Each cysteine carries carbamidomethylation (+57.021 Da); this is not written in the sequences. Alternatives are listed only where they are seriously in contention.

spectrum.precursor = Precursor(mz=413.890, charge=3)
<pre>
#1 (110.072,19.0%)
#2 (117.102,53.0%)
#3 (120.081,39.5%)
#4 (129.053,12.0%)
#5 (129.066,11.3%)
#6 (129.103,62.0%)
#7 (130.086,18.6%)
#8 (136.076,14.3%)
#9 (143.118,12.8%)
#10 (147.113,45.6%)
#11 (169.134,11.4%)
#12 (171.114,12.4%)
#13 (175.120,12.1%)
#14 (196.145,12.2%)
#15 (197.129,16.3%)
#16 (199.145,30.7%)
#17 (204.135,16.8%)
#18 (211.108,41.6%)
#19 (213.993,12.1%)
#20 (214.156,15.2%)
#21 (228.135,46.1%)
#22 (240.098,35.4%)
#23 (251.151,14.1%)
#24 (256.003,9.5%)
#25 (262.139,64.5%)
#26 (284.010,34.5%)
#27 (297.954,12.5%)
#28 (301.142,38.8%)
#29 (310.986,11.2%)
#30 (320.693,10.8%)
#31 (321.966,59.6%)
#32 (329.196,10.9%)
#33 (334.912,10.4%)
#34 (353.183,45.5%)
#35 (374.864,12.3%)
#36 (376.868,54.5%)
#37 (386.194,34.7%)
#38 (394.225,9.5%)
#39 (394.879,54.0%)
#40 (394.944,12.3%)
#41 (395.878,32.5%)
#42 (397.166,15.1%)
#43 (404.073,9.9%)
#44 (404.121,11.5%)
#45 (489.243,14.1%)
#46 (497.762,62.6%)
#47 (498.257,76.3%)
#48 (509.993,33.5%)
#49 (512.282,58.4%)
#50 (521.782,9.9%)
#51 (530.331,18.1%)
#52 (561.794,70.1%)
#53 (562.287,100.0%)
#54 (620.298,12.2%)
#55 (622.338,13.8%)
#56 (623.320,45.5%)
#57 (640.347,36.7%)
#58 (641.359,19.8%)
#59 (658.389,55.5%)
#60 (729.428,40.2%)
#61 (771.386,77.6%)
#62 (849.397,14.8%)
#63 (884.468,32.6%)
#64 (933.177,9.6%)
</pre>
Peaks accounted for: {"562.29": "y9-NH3++", "771.39": "y6", "498.26": "y8-NH3++", "561.79": "y9-H2O++", "262.14": "y2", "497.76": "y8-H2O++", "129.10": "y1-H2O", "512.28": "y4", "228.14": "b2", "147.11": "y1", "623.32": "y5-NH3", "211.11": "b2-NH3", "640.35": "y5", "386.19": "y6++", "884.47": "y7", "110.07": "imm(H)", "130.09": "y1-NH3", "397.17": "int MQH", "251.15": "int HL", "622.34": "y5-H2O"}
Possible identities:
* VQQLMQHLDK	secure, 99%
PTMs: none
Explained intensity: 49%
Protein match: C-C motif chemokine 21 (CCL21, O00585)
Taxon: Homo sapiens
Precursor neutral mass: 1238.648 Da
Stretches of unproven order: V1-Q2, H7-L8

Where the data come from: The sample was obtained from Homo sapiens. The peptide ions were fragmented by HCD.